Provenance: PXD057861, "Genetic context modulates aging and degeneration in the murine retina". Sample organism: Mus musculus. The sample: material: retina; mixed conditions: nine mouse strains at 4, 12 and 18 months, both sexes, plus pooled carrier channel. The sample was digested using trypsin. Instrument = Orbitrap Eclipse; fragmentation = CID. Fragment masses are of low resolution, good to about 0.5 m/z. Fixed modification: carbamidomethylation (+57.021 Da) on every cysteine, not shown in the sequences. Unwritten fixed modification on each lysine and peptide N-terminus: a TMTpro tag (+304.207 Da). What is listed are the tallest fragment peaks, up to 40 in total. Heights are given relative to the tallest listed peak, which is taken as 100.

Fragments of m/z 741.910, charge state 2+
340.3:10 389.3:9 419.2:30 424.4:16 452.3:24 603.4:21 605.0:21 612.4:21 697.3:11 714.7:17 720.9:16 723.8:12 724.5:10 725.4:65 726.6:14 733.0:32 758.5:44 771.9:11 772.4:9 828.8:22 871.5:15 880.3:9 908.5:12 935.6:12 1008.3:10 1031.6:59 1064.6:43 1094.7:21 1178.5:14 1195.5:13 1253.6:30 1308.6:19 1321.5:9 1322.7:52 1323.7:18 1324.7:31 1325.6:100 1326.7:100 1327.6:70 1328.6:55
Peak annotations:
| m/z | ion |
|---|---|
| 419.2 | y3 |
| 758.5 | y6 |
| 871.5 | y7 |
| 1031.6 | y8 |
| 452.3 | b1 |
| 612.4 | b2 |
| 725.4 | b3 |
| 935.6 | b5 |
| 1064.6 | b6 |
| 1195.5 | b7 |
| 1308.6 | b8 |
| 424.4 | a1 |
| 697.3 | a3 |
| 733.0 | p-18^2+ |
Peptide call: FCIPLEMLR, confident
Modifications: only the fixed ones
Calculated monoisotopic mass: 1481.8059 Da
Matched intensity: 37%
Cleavages seen: 7 of 8
Protein match: Phosphatidylinositol 4-kinase alpha (Pi4ka, E9Q3L2)
Protein positions: 325-333
Protein's organism: Mus musculus
Observed mass: 1481.805 Da
Termini: one end was not made by the enzyme
Order not shown by the fragments: P4-L5